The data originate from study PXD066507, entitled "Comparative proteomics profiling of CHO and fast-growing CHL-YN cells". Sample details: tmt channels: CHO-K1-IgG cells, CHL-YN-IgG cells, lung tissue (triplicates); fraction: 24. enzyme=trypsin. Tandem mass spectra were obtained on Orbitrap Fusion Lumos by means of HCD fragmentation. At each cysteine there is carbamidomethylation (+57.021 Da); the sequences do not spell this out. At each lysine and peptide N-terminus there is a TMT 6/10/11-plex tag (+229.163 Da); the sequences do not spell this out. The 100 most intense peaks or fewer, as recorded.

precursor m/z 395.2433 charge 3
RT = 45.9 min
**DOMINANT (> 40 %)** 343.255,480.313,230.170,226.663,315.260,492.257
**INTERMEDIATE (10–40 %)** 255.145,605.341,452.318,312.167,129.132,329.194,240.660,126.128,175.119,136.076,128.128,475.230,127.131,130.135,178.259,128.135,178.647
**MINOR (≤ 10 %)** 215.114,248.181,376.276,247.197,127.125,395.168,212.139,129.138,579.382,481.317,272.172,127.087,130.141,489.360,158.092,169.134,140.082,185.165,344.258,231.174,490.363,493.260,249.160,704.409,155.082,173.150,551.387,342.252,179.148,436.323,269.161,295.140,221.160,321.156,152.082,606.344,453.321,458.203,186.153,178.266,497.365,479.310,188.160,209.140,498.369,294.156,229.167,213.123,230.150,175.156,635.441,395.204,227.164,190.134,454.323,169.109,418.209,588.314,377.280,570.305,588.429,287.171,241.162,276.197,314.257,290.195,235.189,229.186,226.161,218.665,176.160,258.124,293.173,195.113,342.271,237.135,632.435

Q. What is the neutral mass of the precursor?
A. With 1.00728 as the proton mass, (m/z − 1.00728) × 3 = 1182.708 Da.

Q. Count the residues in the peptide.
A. Number of residues: 8.

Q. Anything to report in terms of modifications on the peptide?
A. No modification to report.

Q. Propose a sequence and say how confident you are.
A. LHVLYGPR - 99%

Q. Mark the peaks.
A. 175.12 [y1]; 272.17 [y2]; 329.19 [y3]; 492.26 [y4]; 605.34 [y5]; 704.41 [y6]; 343.26 [b1]; 480.31 [b2]; 240.66 [b2^2]; 579.38 [b3]; 290.20 [b3^2]; 158.09 [y1-NH3]; 255.15 [y2-NH3]; 312.17 [y3-NH3]; 475.23 [y4-NH3]; 588.31 [y5-NH3]; 315.26 [a1]; 452.32 [a2]; 551.39 [a3]; 127.09 [GP-CO internal]; 155.08 [GP internal]; 209.14 [HV-CO internal]; 237.14 [HV internal]; 136.08 [imm Y]; 230.17 [whole tag]; 126.13 [reporter ion]; 127.13 [reporter ion]; 127.13 [reporter ion]; 128.13 [reporter ion]; 128.14 [reporter ion]; 129.13 [reporter ion]; 129.14 [reporter ion]; 130.14 [reporter ion]; 130.14 [reporter ion]; 231.17 [whole tag 13C]; 241.16 [b2^2 13C]; 344.26 [b1 13C]; 453.32 [a2 13C]; 481.32 [b2 13C]; 493.26 [y4 13C]; 606.34 [y5 13C]

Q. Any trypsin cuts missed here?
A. It has none.

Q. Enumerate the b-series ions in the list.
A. b1, b2 and b3.

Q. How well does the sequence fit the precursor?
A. theoretical_mz=395.2431; error=+0.4 ppm.